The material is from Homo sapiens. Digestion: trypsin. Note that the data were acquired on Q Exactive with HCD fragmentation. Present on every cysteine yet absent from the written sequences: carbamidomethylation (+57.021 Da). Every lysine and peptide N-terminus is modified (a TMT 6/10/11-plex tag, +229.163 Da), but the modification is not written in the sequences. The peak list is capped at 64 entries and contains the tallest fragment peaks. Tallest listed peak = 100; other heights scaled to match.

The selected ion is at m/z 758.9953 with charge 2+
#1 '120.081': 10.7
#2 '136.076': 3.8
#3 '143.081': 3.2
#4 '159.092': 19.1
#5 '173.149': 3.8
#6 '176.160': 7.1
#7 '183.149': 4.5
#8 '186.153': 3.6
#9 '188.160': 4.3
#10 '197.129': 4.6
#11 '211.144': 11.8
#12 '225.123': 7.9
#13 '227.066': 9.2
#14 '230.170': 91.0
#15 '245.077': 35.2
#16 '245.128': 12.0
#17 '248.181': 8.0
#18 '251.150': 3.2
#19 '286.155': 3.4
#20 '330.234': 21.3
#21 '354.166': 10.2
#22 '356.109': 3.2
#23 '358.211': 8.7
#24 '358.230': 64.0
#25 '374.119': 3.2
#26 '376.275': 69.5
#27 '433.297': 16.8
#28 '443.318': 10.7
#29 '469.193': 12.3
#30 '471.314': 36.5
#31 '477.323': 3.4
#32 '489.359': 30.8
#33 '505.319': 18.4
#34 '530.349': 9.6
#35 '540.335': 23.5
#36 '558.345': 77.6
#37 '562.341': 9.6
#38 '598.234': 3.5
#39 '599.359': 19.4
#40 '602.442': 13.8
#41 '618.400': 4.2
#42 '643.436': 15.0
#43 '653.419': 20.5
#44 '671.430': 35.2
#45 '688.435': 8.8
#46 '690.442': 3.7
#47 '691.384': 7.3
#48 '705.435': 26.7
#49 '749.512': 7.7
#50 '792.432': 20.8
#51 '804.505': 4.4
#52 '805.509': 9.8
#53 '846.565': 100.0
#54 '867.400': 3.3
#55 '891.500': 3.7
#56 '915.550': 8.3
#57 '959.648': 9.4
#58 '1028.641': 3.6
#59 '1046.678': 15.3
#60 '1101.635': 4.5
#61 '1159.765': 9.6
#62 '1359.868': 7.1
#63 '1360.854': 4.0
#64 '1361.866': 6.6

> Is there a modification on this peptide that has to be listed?
No modification to report.

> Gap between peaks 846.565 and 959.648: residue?
It works out to 113.083, which fits leucine or isoleucine (L/I) (residue mass 113.084).

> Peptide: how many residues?
It contains 9 residues.

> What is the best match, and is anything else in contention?
QISIPFLLK (0.99)

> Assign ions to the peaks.
120.081 imm F, 183.149 IP-CO internal, 211.144 IP internal, 230.170 cleaved tag, 245.128 PF internal, 330.234 a1, 358.211 IPF internal, 358.230 b1, 376.275 y1, 443.318 a2, 471.314 b2, 489.359 y2, 530.349 a3, 540.335 b3-H2O, 558.345 b3, 602.442 y3, 643.436 a4, 653.419 b4-H2O, 671.430 b4, 749.512 y4, 846.565 y5, 915.550 b6, 959.648 y6, 1028.641 b7, 1046.678 y7, 1159.765 y8

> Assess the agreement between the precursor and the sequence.
The calculated m/z is 758.9970, so the error is -2.2 ppm.